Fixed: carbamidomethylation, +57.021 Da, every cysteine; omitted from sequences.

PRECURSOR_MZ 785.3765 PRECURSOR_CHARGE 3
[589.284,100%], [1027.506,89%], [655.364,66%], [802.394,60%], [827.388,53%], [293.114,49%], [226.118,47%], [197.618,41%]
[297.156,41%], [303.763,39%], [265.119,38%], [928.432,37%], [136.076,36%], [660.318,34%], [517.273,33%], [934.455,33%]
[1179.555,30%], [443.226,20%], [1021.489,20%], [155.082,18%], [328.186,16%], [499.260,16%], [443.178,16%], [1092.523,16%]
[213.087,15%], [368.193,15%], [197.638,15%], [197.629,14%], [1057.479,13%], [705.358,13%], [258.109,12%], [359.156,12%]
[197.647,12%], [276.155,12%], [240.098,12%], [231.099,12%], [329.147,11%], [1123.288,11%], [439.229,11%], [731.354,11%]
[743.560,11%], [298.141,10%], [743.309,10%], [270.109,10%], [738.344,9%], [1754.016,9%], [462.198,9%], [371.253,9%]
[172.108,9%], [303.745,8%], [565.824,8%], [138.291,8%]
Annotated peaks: [(226.118, "internal GAP"), (240.098, "internal EGA-H2O"), (258.109, "internal EGA"), (276.155, "y2"), (297.156, "b3-H2O"), (298.141, "b3-NH3"), (329.147, "internal EQA"), (359.156, "internal TEQ"), (368.193, "internal QAAP"), (439.229, "internal PQAAA"), (443.178, "internal PSEE"), (443.226, "b5"), (589.284, "y5"), (660.318, "y6"), (731.354, "y7"), (738.344, "b8-H2O"), (802.394, "y8"), (827.388, "b9"), (928.432, "b10"), (1027.506, "y10"), (1057.479, "b11")]
Top hit: KGEGAPDTATEQAAPQAAAPSEEK
Match probability: 90%
Modified residues: none | Calculated mass: 2353.1034 Da | Error: +1.8 ppm | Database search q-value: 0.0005 | Taxon: Equus caballus | Order not shown by the fragments: K1-A5, P6-A9, Q12-A14, P15-Q16, P20-E22, E23-K24

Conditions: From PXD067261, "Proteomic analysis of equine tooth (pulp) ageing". Source organism: Equus caballus. Experimental condition: material: dental pulp of cheek tooth; extract: guanidine hydrochloride extract. Proteins were digested with trypsin. Measured on Q Exactive HF.